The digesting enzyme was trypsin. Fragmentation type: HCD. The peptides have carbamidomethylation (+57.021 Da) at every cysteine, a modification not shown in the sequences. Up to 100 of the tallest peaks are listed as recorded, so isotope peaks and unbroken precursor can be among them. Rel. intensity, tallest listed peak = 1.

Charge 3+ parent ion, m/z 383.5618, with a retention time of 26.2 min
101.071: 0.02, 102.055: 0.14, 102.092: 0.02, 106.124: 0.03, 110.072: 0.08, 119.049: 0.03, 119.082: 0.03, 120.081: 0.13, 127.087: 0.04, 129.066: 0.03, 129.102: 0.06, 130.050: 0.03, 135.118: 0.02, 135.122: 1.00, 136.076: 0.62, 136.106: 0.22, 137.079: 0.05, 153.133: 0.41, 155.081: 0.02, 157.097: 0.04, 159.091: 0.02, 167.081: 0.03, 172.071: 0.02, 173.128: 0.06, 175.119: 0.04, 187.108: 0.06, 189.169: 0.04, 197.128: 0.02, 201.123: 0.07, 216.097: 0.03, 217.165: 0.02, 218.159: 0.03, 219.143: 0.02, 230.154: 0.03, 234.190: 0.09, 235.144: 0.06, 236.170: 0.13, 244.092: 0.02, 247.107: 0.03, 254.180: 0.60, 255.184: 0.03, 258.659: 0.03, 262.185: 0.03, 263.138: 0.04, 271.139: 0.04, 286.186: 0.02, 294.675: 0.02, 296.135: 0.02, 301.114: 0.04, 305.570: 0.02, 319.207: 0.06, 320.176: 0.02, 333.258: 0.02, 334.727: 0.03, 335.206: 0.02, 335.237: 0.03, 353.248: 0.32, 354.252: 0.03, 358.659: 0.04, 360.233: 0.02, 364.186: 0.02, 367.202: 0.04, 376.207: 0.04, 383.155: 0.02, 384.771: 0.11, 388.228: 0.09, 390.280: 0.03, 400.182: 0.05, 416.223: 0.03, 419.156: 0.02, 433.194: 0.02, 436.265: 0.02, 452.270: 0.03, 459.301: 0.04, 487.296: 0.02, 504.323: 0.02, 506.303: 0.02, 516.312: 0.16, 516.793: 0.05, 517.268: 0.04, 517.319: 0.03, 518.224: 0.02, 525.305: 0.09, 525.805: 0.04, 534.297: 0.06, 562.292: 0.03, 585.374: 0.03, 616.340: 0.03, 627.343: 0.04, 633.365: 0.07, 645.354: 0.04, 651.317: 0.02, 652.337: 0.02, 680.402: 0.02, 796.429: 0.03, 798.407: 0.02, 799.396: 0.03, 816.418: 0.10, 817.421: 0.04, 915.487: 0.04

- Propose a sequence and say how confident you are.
  1) VK(+6)VGNEYVTK(+6) | 99%

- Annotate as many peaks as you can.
  153.133 = y1, 254.180 = y2, 353.248 = y3, 516.312 = y4, 258.659 = y4++, 645.354 = y5, 816.418 = y7, 915.487 = y8, 525.305 = y9++, 234.190 = b2, 333.258 = b3, 390.280 = b4, 504.323 = b5, 633.365 = b6, 796.429 = b7, 135.122 = y1-H2O, 136.106 = y1-NH3, 236.170 = y2-H2O, 119.082 = y2-NH3++, 335.237 = y3-H2O, 627.343 = y5-H2O, 798.407 = y7-H2O, 799.396 = y7-NH3, 516.793 = y9-NH3++, 217.165 = b2-NH3, 487.296 = b5-NH3, 616.340 = b6-NH3, 129.102 = internal-VG-CO, 157.097 = internal-VG, 172.071 = internal-GN, 173.128 = internal-VT-CO, 201.123 = internal-VT, 216.097 = internal-NE-CO, 235.144 = internal-YV-CO, 244.092 = internal-NE, 263.138 = internal-YV, 271.139 = internal-VGN, 301.114 = internal-GNE, 364.186 = internal-YVT, 400.182 = internal-VGNE, 102.055 = immonium E, 136.076 = immonium Y, 137.079 = immonium Y M+1, 255.184 = y2 M+1, 354.252 = y3 M+1, 517.319 = y4 M+1, 525.805 = y9++ M+1, 817.421 = y7 M+1

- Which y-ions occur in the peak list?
  y1, y2, y3, y4, y5, y7, y8 and y9.